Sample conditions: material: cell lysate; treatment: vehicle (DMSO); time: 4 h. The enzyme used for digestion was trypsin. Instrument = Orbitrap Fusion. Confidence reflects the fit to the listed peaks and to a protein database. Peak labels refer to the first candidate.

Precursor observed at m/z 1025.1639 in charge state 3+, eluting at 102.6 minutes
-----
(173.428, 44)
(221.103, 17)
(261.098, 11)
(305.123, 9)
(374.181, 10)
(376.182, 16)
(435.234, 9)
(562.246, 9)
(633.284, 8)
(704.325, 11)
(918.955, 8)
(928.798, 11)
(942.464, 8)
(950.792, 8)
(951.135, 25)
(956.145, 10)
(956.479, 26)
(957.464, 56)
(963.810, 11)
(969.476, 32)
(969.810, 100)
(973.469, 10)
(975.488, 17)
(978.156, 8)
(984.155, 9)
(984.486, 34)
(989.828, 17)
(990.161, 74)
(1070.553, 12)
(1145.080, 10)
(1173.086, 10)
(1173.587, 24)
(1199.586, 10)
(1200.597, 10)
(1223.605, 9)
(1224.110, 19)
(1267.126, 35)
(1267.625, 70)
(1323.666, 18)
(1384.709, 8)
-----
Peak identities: -
ID: no peptide assigned